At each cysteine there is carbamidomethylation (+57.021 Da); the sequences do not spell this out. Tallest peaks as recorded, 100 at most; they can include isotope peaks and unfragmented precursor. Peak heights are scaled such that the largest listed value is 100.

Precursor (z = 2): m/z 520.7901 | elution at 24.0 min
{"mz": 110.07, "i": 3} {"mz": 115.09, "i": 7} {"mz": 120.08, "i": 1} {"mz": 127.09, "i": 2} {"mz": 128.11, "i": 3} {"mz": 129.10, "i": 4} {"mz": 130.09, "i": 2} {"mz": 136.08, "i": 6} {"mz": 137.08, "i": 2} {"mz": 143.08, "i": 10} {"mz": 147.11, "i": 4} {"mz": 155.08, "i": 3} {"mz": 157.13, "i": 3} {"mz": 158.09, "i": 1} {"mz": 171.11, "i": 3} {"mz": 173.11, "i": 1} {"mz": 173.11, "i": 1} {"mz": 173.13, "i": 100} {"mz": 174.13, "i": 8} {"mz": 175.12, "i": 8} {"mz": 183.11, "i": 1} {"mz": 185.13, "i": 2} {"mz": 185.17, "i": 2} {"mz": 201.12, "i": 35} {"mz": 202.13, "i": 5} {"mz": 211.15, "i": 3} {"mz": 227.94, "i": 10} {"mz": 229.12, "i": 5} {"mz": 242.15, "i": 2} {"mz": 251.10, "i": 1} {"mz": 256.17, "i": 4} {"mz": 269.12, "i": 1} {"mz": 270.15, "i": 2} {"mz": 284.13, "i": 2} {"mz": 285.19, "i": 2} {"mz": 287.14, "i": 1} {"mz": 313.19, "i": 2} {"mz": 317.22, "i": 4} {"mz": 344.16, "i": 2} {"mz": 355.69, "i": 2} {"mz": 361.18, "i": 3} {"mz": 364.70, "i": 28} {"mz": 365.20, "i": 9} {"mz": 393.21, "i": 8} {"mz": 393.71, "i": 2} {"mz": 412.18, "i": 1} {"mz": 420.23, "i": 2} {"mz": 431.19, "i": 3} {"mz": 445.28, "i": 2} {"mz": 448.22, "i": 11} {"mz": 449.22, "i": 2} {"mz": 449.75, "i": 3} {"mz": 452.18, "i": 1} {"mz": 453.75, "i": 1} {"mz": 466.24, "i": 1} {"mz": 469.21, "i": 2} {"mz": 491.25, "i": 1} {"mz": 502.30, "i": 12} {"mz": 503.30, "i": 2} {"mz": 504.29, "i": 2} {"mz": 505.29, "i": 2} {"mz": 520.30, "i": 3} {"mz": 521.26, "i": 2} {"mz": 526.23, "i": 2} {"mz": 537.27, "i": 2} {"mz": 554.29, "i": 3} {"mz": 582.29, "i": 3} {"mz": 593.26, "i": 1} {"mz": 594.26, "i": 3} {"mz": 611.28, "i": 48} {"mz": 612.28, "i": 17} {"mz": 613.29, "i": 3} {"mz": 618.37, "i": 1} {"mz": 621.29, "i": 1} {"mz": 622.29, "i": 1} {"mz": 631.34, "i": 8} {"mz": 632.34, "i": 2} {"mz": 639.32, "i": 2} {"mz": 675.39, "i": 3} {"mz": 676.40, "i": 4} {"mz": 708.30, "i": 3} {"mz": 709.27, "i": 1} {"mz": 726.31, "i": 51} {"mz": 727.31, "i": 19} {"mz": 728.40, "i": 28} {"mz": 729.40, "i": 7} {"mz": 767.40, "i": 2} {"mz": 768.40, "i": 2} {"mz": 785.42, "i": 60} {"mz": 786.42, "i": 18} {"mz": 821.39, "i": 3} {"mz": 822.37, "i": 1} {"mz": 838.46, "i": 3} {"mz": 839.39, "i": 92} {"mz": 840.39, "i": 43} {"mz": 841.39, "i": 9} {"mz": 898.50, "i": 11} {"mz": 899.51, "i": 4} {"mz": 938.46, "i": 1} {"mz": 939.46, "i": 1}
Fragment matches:
ion	m/z
y(1) +K	147.11
y(3) +GI	317.22
y(4) +Q	445.28
y(5) +G	502.30
y(6) +E	631.34
y(7) +P	728.40
y(7)^2	364.70
y(8) +G	785.42
y(8)^2	393.21
y(9) +L	898.50
y(9)^2	449.75
b(2) +AA	143.08
b(3) +L	256.17
b(4) +G	313.19
y(1)-18	129.10
y(1)-17	130.09
y(7)-18^2	355.69
y(8)-18	767.40
a(2)	115.09
a(4)	285.19
internal-ALG	242.15
internal-GPE	284.13
internal-PEGQG	469.21
internal-PEGQGI	582.29
y(7)^2 iso1	365.20
y(8)^2 iso1	393.71
y(5) iso1	503.30
y(6) iso1	632.34
y(7) iso1	729.40
y(8)-18 iso1	768.40
y(8) iso1	786.42
y(9) iso1	899.51
Proposed peptide: AALGPEGQGIK [99%]
Modified residues: none
Formula: C45H77N13O15
Mass error: -0.5 ppm
Matched intensity: 31%
Backbone bonds with an ion: 8 of 10
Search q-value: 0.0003
Residues the ladder does not order: G9-I10
Probably mixed in: TVIDYSGER (2+, m/z 520.26): y(1) 175.12, b(2) 201.12, y(3) 361.18, y(4) 448.22, y(5) 611.28, y(6) 726.31, y(7) 839.39, y(8) 938.46

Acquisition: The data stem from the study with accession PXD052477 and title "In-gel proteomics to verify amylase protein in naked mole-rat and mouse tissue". Organisms in this study: Mus musculus and Heterocephalus glaber. Conditions of this sample: extract: in-gel tryptic digest. Enzyme used for proteolysis: trypsin. For these measurements the instrument was Orbitrap Exploris 480 and fragmentation was done by HCD.